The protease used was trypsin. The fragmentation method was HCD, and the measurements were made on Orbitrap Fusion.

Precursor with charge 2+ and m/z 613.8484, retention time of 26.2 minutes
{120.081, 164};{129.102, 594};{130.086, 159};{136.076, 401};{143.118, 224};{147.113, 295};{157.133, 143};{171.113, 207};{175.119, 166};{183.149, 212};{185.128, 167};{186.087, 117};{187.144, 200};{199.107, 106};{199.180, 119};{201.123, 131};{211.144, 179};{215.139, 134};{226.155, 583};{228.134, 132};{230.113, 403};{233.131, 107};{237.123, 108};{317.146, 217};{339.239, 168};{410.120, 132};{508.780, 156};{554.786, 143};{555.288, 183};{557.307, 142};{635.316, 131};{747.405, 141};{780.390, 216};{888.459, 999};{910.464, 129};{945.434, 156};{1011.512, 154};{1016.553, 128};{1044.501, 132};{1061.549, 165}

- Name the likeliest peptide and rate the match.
  IPKPGVPESFR
Assignment confidence: very high

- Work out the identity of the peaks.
  - 120.08: imm(F)
- 175.12: y1
- 183.15: a2
- 211.14: b2
- 339.24: b3
- 508.78: y9²⁺
- 557.31: y10²⁺
- 635.32: y5
- 888.46: y8
- 1016.55: y9

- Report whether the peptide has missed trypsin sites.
  None.